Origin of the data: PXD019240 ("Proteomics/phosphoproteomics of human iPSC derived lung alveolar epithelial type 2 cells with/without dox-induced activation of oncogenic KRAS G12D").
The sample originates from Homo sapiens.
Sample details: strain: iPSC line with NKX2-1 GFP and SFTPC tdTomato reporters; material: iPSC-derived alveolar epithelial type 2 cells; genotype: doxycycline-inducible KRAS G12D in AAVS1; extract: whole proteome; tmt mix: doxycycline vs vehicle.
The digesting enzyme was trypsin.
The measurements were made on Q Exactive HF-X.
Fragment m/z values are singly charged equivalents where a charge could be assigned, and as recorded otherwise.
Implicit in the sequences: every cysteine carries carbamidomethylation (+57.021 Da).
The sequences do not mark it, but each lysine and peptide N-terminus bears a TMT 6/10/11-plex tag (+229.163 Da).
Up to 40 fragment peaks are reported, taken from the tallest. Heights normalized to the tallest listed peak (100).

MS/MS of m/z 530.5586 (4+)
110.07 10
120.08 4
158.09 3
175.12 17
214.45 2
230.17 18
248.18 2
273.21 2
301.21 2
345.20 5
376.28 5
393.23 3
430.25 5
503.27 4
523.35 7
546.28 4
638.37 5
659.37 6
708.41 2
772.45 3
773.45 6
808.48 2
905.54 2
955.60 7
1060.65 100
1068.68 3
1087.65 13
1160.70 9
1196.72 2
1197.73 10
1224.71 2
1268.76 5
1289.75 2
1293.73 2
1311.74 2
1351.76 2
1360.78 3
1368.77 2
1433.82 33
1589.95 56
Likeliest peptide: N[Deamidated]GTLNKHSGIDFK, probability 99%
Modifications: deamidation on N1 | Mass error: +0.5 ppm | Cleavages seen: 9 of 12 | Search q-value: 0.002 | Organism: Homo sapiens
Peaks accounted for: tag ion 230.17, b6 1087.65, H immonium 110.07, y2 523.35, y1 376.28, b1 345.20, y3 638.37, F immonium 120.08, b3 503.27, b7 1224.71, a7 1196.72, b8-H2O 1293.73, b8 1311.74, y5 808.48, b9 1368.77